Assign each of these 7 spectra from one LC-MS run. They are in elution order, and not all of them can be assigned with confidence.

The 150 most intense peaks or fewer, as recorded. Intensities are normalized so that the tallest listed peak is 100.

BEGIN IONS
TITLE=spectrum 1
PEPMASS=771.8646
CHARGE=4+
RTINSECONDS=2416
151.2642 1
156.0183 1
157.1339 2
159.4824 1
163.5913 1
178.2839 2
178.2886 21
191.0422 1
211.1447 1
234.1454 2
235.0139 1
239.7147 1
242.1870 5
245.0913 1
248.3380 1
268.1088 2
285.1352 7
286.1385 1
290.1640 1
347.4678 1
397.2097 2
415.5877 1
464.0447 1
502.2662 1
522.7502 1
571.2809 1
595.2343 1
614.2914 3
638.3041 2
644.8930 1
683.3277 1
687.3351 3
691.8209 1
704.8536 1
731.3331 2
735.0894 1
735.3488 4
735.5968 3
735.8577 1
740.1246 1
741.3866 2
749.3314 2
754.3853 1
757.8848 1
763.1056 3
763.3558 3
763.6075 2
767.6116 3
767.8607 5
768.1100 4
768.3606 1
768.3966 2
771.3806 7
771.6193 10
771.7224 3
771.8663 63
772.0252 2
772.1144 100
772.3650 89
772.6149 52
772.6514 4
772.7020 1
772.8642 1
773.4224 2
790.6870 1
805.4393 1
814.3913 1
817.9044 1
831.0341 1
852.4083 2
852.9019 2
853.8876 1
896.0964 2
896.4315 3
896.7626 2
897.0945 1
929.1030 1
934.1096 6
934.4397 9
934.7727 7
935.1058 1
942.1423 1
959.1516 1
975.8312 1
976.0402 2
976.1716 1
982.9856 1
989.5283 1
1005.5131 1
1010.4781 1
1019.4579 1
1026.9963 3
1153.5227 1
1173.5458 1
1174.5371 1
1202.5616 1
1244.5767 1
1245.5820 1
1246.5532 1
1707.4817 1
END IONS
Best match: FHNGNLPLHEN[+0.9840]GMQIHAYNGDEVVYSK [favoured]; alternatively FHNGNLPLHENGMQ[+0.9840]IHAYNGDEVVYSK [outside chance]
The fragments leave the site open.
Species: Escherichia coli
Interpreted peaks for the leading candidate:
y2+: 234.1454
b2+: 285.1352
b2+ isotope: 286.1385
y3+: 397.2097
b10-H2O++: 571.2809
b16+++: 614.2914
b6+: 683.3277
y19+++: 731.3331
b7-NH3+: 763.3558
p-NH3++++: 767.6116
p-NH3++++ isotope: 767.8607
p-NH3++++ 2nd isotope: 768.1100
p-NH3++++ 3rd isotope: 768.3606
p++++: 771.8663
p++++ isotope: 772.1144
p++++ 2nd isotope: 772.3650
p++++ 3rd isotope: 772.6149
b15++: 852.4083
y24+++: 896.0964
y24+++ isotope: 896.4315
y24+++ 2nd isotope: 896.7626
y24+++ 3rd isotope: 897.0945
y25+++: 934.1096
y25+++ isotope: 934.4397
y25+++ 2nd isotope: 934.7727
y25+++ 3rd isotope: 935.1058
y9+: 1010.4781
y18-NH3++: 1019.4579
y10+: 1173.5458
y11+: 1244.5767
y11+ isotope: 1245.5820

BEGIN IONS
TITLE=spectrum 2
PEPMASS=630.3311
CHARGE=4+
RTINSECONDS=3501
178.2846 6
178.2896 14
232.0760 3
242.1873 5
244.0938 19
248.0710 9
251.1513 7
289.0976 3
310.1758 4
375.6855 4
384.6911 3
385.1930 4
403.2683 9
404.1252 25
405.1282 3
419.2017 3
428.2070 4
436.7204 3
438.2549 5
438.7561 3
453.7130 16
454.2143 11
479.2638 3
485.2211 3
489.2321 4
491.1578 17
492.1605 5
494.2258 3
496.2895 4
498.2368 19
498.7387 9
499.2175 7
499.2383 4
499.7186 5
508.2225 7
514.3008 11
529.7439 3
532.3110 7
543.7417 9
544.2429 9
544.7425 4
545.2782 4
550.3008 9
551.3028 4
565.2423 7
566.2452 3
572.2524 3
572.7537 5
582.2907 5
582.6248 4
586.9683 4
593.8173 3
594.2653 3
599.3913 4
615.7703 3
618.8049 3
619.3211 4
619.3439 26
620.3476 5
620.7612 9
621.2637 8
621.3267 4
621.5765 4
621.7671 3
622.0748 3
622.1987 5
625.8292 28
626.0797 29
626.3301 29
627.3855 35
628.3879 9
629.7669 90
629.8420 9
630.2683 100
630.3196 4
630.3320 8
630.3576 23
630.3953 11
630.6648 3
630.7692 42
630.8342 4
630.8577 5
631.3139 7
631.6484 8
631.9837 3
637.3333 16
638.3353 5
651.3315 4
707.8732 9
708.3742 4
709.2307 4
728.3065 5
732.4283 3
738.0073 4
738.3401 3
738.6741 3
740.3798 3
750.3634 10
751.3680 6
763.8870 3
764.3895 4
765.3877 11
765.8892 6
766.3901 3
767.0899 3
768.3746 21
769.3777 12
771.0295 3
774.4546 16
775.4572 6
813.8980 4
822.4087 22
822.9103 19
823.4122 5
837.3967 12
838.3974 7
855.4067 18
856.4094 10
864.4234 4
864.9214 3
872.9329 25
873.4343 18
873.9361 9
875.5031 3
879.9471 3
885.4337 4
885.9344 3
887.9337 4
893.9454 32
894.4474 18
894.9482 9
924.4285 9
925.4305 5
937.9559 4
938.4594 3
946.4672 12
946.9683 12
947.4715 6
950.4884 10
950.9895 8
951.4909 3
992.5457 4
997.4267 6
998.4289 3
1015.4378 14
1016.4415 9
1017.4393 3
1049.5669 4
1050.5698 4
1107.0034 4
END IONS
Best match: RIE[+14.0157]TLFTNDLDHGPYISETLR[+14.0157] [outside chance]; alternatively RIE[+14.0157]TLFTNDLDHGPYISE[+14.0157]TLR [outside chance]; alternatively R[+14.0157]IETLFTNDLDHGPYISETLR[+14.0157] [outside chance]; alternatively R[+14.0157]IETLFTNDLDHGPYISE[+14.0157]TLR [outside chance]
The fragments leave the site open.
Species: Escherichia coli
Interpreted peaks for the leading candidate:
y5++: 310.1758
y3+: 403.2683
b7++: 438.2549
b7++ isotope: 438.7561
b4-H2O+: 496.2895
b4+: 514.3008
y4+: 532.3110
y15+++: 582.2907
y15+++ isotope: 582.6248
y10++: 593.8173
a5+: 599.3913
y5+: 619.3439
y5+ isotope: 620.3476
p-H2O++++: 625.8292
p-NH3++++: 626.0797
p-NH3++++ isotope: 626.3301
b5+: 627.3855
b5+ isotope: 628.3879
p++++: 630.3320
y11++: 651.3315
y12++: 707.8732
y12++ isotope: 708.3742
y6+: 732.4283
b13++: 763.8870
b13++ isotope: 764.3895
y13++: 765.3877
y13++ isotope: 765.8892
y13++ 2nd isotope: 766.3901
b6+: 774.4546
b6+ isotope: 775.4572
y14-NH3++: 813.8980
y14++: 822.4087
y14++ isotope: 822.9103
y14++ 2nd isotope: 823.4122
y15-NH3++: 864.4234
y15-NH3++ isotope: 864.9214
y15++: 872.9329
y15++ isotope: 873.4343
y15++ 2nd isotope: 873.9361
b7+: 875.5031
b15-NH3++: 885.4337
b15-NH3++ isotope: 885.9344
b15++: 893.9454
b15++ isotope: 894.4474
b15++ 2nd isotope: 894.9482
y16-NH3++: 937.9559
y16-NH3++ isotope: 938.4594
y16++: 946.4672
y16++ isotope: 946.9683
y16++ 2nd isotope: 947.4715
b16++: 950.4884
b16++ isotope: 950.9895
b16++ 2nd isotope: 951.4909
y8+: 992.5457
y9+: 1049.5669
y9+ isotope: 1050.5698

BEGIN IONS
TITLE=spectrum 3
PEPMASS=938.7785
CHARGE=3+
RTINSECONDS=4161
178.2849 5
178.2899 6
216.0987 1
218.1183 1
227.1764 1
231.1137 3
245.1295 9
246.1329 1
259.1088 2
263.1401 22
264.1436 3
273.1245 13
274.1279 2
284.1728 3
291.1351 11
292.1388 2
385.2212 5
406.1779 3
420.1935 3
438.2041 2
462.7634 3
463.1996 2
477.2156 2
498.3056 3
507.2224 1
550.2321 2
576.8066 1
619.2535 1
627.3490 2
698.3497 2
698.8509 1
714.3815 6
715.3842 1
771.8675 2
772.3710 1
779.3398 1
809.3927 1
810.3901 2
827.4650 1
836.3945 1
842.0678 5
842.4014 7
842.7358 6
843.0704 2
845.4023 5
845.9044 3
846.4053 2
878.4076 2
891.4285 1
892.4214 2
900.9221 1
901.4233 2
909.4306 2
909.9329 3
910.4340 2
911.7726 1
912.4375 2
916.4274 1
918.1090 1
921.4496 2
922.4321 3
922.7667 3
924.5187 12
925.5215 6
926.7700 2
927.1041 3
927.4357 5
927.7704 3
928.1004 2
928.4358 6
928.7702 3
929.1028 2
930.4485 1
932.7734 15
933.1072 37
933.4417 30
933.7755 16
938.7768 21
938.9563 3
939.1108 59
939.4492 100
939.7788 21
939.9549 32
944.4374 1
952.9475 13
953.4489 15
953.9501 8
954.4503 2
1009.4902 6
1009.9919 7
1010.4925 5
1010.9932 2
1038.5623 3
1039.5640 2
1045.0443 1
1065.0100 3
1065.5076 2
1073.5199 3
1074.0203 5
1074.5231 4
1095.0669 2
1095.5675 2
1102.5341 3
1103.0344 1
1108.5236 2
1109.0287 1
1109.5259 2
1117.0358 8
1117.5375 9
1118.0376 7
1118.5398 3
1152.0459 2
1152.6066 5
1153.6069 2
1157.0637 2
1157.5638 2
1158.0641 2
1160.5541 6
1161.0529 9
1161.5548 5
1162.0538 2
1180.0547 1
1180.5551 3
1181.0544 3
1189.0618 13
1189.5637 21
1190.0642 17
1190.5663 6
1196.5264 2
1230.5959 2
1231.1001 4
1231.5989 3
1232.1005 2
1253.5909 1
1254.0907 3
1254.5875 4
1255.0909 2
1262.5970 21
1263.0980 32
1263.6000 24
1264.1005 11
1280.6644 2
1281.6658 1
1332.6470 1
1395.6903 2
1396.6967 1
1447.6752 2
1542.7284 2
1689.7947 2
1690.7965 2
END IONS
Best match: E[+14.0157]FFGSSQLSQFM[+15.9949]DQNNPLSEITHK [probable]
Matched intensity: 85%
Species: Escherichia coli
Interpreted peaks:
SQ internal: 216.0987
a2+: 263.1401
a2+ isotope: 264.1436
b2-H2O+: 273.1245
b2-H2O+ isotope: 274.1279
y2+: 284.1728
b2+: 291.1351
b2+ isotope: 292.1388
y3+: 385.2212
b3-H2O+: 420.1935
b3+: 438.2041
y8++: 462.7634
b4-H2O+: 477.2156
y4+: 498.3056
y10++: 576.8066
y5+: 627.3490
y12++: 698.3497
y12++ isotope: 698.8509
y6+: 714.3815
y6+ isotope: 715.3842
y13++: 771.8675
y13++ isotope: 772.3710
b7-H2O+: 779.3398
y7+: 827.4650
y14-H2O++: 836.3945
y22+++: 842.0678
y22+++ isotope: 842.4014
y22+++ 2nd isotope: 842.7358
y22+++ 3rd isotope: 843.0704
y14++: 845.4023
y14++ isotope: 845.9044
y14++ 2nd isotope: 846.4053
b8-H2O+: 892.4214
y15-NH3++: 900.9221
y15-NH3++ isotope: 901.4233
y15++: 909.4306
y15++ isotope: 909.9329
y15++ 2nd isotope: 910.4340
y8+: 924.5187
y8+ isotope: 925.5215
p-H2O+++: 932.7734
p-NH3+++: 933.1072
p-NH3+++ isotope: 933.4417
p-NH3+++ 2nd isotope: 933.7755
p+++: 938.7768
p+++ isotope: 939.1108
p+++ 2nd isotope: 939.4492
p+++ 3rd isotope: 939.7788
y16-NH3++: 944.4374
y16++: 952.9475
y16++ isotope: 953.4489
y16++ 2nd isotope: 953.9501
y16++ 3rd isotope: 954.4503
y17++: 1009.4902
y17++ isotope: 1009.9919
y17++ 2nd isotope: 1010.4925
y17++ 3rd isotope: 1010.9932
y9+: 1038.5623
y9+ isotope: 1039.5640
y18-NH3++: 1065.0100
y18-NH3++ isotope: 1065.5076
y18++: 1073.5199
y18++ isotope: 1074.0203
y18++ 2nd isotope: 1074.5231
y19-NH3++: 1108.5236
y19-NH3++ isotope: 1109.0287
y19-NH3++ 2nd isotope: 1109.5259
y19++: 1117.0358
y19++ isotope: 1117.5375
y19++ 2nd isotope: 1118.0376
y19++ 3rd isotope: 1118.5398
y20-NH3++: 1152.0459
y10+: 1152.6066
y10+ isotope: 1153.6069
y21-CH4SO++: 1157.0637
y21-CH4SO++ isotope: 1157.5638
y21-CH4SO++ 2nd isotope: 1158.0641
y20++: 1160.5541
y20++ isotope: 1161.0529
y20++ 2nd isotope: 1161.5548
y20++ 3rd isotope: 1162.0538
y21-NH3++: 1180.5551
y21-NH3++ isotope: 1181.0544
y21++: 1189.0618
y21++ isotope: 1189.5637
y21++ 2nd isotope: 1190.0642
y21++ 3rd isotope: 1190.5663
y22-CH4SO++: 1230.5959
y22-CH4SO++ isotope: 1231.1001
y22-CH4SO++ 2nd isotope: 1231.5989
y22-CH4SO++ 3rd isotope: 1232.1005
y22-H2O++: 1253.5909
y22-NH3++: 1254.0907
y22-NH3++ isotope: 1254.5875
y22-NH3++ 2nd isotope: 1255.0909
y22++: 1262.5970
y22++ isotope: 1263.0980
y22++ 2nd isotope: 1263.6000
y22++ 3rd isotope: 1264.1005
y11+: 1280.6644
y11+ isotope: 1281.6658
y12+: 1395.6903
y12+ isotope: 1396.6967
y13+: 1542.7284
y14+: 1689.7947
y14+ isotope: 1690.7965

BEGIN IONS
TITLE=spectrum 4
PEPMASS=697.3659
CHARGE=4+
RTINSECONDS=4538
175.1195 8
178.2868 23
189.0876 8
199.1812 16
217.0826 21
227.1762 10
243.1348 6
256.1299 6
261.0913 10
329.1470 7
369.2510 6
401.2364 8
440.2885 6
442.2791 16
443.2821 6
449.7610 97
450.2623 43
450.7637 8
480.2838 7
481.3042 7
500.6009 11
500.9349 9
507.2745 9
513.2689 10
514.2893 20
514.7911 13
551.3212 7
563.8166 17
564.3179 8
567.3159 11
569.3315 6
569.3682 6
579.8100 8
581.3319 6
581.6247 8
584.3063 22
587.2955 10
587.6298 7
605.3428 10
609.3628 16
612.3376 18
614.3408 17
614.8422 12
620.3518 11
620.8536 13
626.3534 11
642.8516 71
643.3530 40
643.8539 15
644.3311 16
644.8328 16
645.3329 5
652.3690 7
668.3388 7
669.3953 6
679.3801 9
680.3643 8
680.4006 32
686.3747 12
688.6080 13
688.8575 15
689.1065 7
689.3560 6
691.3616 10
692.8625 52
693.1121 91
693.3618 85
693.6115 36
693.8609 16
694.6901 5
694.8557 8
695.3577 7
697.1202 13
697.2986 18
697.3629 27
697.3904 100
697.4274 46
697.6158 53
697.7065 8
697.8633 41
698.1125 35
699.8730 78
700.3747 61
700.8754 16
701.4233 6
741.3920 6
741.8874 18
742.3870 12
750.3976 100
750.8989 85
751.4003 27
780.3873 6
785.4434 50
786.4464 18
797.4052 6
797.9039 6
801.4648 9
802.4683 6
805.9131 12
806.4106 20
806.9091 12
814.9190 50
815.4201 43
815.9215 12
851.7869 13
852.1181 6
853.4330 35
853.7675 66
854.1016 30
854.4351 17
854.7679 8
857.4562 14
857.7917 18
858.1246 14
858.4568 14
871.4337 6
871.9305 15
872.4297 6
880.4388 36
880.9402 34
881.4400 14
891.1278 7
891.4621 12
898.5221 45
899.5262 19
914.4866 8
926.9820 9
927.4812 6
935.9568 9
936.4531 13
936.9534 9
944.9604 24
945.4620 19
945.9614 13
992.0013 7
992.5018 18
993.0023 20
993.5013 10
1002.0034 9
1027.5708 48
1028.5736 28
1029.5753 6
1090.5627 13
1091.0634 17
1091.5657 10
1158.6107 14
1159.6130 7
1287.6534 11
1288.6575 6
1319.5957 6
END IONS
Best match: TDLDKLVIEMETNGTIDPE[+14.0157]E[+14.0157]AIRR [uncertain]; alternatively TDLDKLVIEMETNGTIDPE[+14.0157]EAIR[+14.0157]R [outside chance]; alternatively TDLDKLVIEMETNGTIDPEE[+14.0157]AIR[+14.0157]R [outside chance]
The fragments leave the site open.
Species: Escherichia coli
Interpreted peaks for the leading candidate:
y1+: 175.1195
a2+: 189.0876
b2+: 217.0826
IE internal: 243.1348
EM internal: 261.0913
y6++: 401.2364
y13+++: 500.6009
y13+++ isotope: 500.9349
y8++: 507.2745
b9++: 514.2893
b9++ isotope: 514.7911
y9++: 563.8166
y9++ isotope: 564.3179
b10++: 579.8100
y15+++: 587.2955
y15+++ isotope: 587.6298
y10++: 614.3408
y10++ isotope: 614.8422
y11++: 642.8516
y11++ isotope: 643.3530
y11++ 2nd isotope: 643.8539
b11++: 644.3311
b11++ isotope: 644.8328
b11++ 2nd isotope: 645.3329
b6+: 686.3747
y12-NH3++: 691.3616
p-H2O++++: 692.8625
p-NH3++++: 693.1121
p-NH3++++ isotope: 693.3618
p-NH3++++ 2nd isotope: 693.6115
p-NH3++++ 3rd isotope: 693.8609
b12++: 694.8557
b12++ isotope: 695.3577
p++++: 697.3629
p++++ isotope: 697.6158
p++++ 2nd isotope: 697.8633
p++++ 3rd isotope: 698.1125
y12++: 699.8730
y12++ isotope: 700.3747
y12++ 2nd isotope: 700.8754
y13-H2O++: 741.3920
y13-NH3++: 741.8874
y13-NH3++ isotope: 742.3870
y13++: 750.3976
y13++ isotope: 750.8989
y13++ 2nd isotope: 751.4003
b14++: 780.3873
b7+: 785.4434
b7+ isotope: 786.4464
y6+: 801.4648
y6+ isotope: 802.4683
y14-H2O++: 805.9131
y14-NH3++: 806.4106
y14-NH3++ isotope: 806.9091
y14++: 814.9190
y14++ isotope: 815.4201
y14++ 2nd isotope: 815.9215
y22+++: 857.4562
y22+++ isotope: 857.7917
y22+++ 2nd isotope: 858.1246
y22+++ 3rd isotope: 858.4568
y15-NH3++: 871.9305
y15-NH3++ isotope: 872.4297
y15++: 880.4388
y15++ isotope: 880.9402
y15++ 2nd isotope: 881.4400
b8+: 898.5221
b8+ isotope: 899.5262
b17-H2O++: 935.9568
b17-NH3++: 936.4531
b17-NH3++ isotope: 936.9534
b17++: 944.9604
b17++ isotope: 945.4620
b17++ 2nd isotope: 945.9614
y17-H2O++: 992.5018
y17-H2O++ isotope: 993.0023
y17-H2O++ 2nd isotope: 993.5013
b9+: 1027.5708
b9+ isotope: 1028.5736
b9+ 2nd isotope: 1029.5753
b10+: 1158.6107
b10+ isotope: 1159.6130
b11+: 1287.6534
b11+ isotope: 1288.6575

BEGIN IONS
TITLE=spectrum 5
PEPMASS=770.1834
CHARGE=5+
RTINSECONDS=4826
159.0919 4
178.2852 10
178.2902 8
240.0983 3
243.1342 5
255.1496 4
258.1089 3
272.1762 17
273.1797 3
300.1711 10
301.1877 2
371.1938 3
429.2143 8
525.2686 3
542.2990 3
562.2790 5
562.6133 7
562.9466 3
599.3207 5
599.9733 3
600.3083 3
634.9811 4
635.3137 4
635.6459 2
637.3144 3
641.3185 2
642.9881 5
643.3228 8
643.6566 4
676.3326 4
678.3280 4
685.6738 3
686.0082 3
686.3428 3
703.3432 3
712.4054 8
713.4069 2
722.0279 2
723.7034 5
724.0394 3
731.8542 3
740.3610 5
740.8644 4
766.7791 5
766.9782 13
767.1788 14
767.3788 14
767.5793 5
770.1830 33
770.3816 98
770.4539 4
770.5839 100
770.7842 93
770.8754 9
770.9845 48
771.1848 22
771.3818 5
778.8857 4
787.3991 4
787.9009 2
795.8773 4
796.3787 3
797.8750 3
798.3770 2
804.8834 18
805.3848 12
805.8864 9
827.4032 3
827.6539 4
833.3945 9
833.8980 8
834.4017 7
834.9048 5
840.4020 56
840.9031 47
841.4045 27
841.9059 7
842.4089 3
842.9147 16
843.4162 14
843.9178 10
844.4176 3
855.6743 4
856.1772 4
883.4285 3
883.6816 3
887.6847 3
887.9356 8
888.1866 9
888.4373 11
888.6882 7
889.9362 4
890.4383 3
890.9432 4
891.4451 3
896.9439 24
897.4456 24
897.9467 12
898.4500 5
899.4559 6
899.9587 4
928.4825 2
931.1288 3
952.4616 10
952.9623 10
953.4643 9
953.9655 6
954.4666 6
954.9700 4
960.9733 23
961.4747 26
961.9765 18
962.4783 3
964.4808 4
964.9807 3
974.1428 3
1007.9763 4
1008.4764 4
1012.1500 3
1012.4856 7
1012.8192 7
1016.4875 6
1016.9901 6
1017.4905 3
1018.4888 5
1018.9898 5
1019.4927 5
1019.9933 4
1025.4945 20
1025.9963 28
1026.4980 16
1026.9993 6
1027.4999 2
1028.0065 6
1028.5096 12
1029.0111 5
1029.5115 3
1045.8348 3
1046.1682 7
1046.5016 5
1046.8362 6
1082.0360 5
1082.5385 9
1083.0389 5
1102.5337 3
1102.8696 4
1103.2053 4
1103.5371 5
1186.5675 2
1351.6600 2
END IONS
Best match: WLELGLTDEEKQNQLEQLAEQYDELKHEFE[+14.0157]K [favoured]; alternatively WLELGLTDEEKQNQLEQLAEQYDELKHE[+14.0157]FEK [outside chance]
The fragments leave the site open.
Species: Escherichia coli
Interpreted peaks for the leading candidate:
imm W: 159.0919
EQ-H2O internal: 240.0983
LE internal: 243.1342
EQ internal: 258.1089
a2+: 272.1762
a2+ isotope: 273.1797
b2+: 300.1711
QLE internal: 371.1938
b3+: 429.2143
b4+: 542.2990
b5+: 599.3207
y10++: 676.3326
y5+: 703.3432
b6+: 712.4054
b6+ isotope: 713.4069
y11-NH3++: 731.8542
y11++: 740.3610
y11++ isotope: 740.8644
p-NH3^5: 766.7791
p-NH3^5 isotope: 766.9782
p-NH3^5 2nd isotope: 767.1788
p-NH3^5 3rd isotope: 767.3788
p^5: 770.1830
p^5 isotope: 770.3816
p^5 2nd isotope: 770.5839
p^5 3rd isotope: 770.7842
b13++: 778.8857
y12-H2O++: 795.8773
y12-H2O++ isotope: 796.3787
y12++: 804.8834
y12++ isotope: 805.3848
y12++ 2nd isotope: 805.8864
y13++: 840.4020
y13++ isotope: 840.9031
y13++ 2nd isotope: 841.4045
y13++ 3rd isotope: 841.9059
b14++: 842.9147
b14++ isotope: 843.4162
b14++ 2nd isotope: 843.9178
b14++ 3rd isotope: 844.4176
y14-H2O++: 887.9356
y14-NH3++: 888.4373
y14++: 896.9439
y14++ isotope: 897.4456
y14++ 2nd isotope: 897.9467
y14++ 3rd isotope: 898.4500
b15++: 899.4559
b15++ isotope: 899.9587
b8+: 928.4825
y15-NH3++: 952.4616
y15-NH3++ isotope: 952.9623
y15-NH3++ 2nd isotope: 953.4643
y15-NH3++ 3rd isotope: 953.9655
y15++: 960.9733
y15++ isotope: 961.4747
y15++ 2nd isotope: 961.9765
p++++: 962.4783
y24+++: 1012.1500
y24+++ isotope: 1012.4856
y24+++ 2nd isotope: 1012.8192
y16-H2O++: 1016.4875
y16-H2O++ isotope: 1016.9901
y16-H2O++ 2nd isotope: 1017.4905
y16++: 1025.4945
y16++ isotope: 1025.9963
y16++ 2nd isotope: 1026.4980
y16++ 3rd isotope: 1026.9993
b17++: 1028.0065
b17++ isotope: 1028.5096
b17++ 2nd isotope: 1029.0111
b17++ 3rd isotope: 1029.5115
y25+++: 1045.8348
y25+++ isotope: 1046.1682
y25+++ 2nd isotope: 1046.5016
y25+++ 3rd isotope: 1046.8362
y17++: 1082.0360
y17++ isotope: 1082.5385
y17++ 2nd isotope: 1083.0389
y27+++: 1102.5337
y27+++ isotope: 1102.8696
y27+++ 2nd isotope: 1103.2053
y27+++ 3rd isotope: 1103.5371
b10+: 1186.5675
y10+: 1351.6600

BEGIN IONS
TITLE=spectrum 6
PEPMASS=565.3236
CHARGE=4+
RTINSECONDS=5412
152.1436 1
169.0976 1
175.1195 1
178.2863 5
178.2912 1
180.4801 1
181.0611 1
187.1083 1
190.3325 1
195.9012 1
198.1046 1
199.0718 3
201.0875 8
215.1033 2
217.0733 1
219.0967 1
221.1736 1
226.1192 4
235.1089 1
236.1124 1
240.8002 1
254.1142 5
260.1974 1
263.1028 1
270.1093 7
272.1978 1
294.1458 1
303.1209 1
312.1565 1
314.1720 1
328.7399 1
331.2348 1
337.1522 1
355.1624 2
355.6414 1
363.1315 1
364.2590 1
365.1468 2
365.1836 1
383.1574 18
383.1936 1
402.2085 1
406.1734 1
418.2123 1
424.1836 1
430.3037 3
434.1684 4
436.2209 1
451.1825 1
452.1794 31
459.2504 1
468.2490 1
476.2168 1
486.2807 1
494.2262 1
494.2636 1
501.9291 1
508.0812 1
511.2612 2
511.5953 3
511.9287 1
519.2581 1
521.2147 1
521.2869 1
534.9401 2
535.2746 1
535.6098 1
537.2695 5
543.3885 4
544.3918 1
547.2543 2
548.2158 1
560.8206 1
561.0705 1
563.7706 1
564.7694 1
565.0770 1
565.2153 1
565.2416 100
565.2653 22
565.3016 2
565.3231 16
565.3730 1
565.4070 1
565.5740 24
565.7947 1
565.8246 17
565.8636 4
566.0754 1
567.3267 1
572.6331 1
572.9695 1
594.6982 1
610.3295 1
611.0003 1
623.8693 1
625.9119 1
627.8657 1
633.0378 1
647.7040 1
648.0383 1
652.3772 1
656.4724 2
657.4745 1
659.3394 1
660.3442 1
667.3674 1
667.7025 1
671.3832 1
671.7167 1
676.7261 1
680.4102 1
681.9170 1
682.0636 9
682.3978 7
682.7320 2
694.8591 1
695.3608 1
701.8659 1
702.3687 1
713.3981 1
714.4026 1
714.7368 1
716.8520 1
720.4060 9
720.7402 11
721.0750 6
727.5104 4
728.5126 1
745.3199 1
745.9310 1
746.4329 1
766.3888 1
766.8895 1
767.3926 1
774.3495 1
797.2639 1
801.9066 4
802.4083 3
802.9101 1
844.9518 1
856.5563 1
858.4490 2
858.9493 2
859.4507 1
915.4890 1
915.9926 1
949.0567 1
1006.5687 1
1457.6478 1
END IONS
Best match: unassigned

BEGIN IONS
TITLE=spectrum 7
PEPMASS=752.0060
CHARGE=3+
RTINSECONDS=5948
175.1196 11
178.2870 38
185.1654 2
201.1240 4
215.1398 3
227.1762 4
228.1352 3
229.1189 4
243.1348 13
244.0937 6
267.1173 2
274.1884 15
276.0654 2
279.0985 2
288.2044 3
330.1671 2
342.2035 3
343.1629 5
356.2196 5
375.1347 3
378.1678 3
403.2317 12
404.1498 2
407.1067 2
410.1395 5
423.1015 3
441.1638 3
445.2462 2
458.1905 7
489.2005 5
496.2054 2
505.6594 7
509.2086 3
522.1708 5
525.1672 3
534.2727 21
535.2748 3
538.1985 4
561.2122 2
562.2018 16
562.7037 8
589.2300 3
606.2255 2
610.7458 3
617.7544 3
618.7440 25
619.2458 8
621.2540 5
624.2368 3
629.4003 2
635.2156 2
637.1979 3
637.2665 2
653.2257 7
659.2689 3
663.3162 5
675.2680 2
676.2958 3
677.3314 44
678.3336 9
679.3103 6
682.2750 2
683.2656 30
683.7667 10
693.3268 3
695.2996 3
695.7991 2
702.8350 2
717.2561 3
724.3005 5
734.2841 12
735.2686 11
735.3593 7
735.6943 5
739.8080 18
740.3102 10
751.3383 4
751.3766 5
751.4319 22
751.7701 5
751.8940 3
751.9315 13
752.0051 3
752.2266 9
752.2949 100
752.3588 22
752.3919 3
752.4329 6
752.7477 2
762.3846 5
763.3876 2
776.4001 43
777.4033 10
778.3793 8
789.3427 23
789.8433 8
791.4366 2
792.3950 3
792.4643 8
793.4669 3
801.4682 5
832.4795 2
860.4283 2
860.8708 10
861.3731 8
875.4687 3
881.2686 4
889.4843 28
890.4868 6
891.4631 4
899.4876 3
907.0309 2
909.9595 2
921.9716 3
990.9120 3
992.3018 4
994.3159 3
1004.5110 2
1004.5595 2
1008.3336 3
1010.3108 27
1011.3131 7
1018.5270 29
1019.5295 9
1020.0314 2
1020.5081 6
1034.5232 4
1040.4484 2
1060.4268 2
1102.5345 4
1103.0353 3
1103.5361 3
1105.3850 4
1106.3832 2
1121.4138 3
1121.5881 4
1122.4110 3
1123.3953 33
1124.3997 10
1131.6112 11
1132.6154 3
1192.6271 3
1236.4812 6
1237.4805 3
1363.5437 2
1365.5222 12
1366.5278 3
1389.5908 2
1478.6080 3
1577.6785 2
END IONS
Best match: C[+57.0215]DM[+15.9949]VDDEELLELVE[+14.0157]MEVR [probable]
Matched intensity: 38%
Species: Escherichia coli
Interpreted peaks:
y1+: 175.1196
EV-CO internal: 201.1240
EL-CO internal: 215.1398
LL internal: 227.1762
EV internal: 229.1189
EL internal: 243.1348
y2+: 274.1884
b2+: 276.0654
y5-H2O++: 330.1671
ELV internal: 342.2035
ELL internal: 356.2196
y3+: 403.2317
E[+14.0157]ME internal: 404.1498
b3+: 423.1015
y7++: 445.2462
b4+: 522.1708
y4+: 534.2727
y4+ isotope: 535.2748
b5+: 637.1979
y5+: 677.3314
y5+ isotope: 678.3336
p+++: 752.0051
y6+: 776.4001
y6+ isotope: 777.4033
b7+: 881.2686
y7+: 889.4843
y7+ isotope: 890.4868
b8-H2O+: 992.3018
b8+: 1010.3108
b8+ isotope: 1011.3131
y8+: 1018.5270
y8+ isotope: 1019.5295
b9-H2O+: 1105.3850
b9-H2O+ isotope: 1106.3832
b9+: 1123.3953
b9+ isotope: 1124.3997
y9+: 1131.6112
y9+ isotope: 1132.6154
b10+: 1236.4812
b10+ isotope: 1237.4805
b11+: 1365.5222
b11+ isotope: 1366.5278
b12+: 1478.6080
b13+: 1577.6785

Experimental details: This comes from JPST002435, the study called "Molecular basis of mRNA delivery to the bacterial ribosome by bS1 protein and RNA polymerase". Organism of origin: Escherichia coli. Conditions of this sample: fraction: peptide SEC fraction 7. Digestion of the proteins employed trypsin. Data were collected with HCD fragmentation on Orbitrap Fusion Lumos.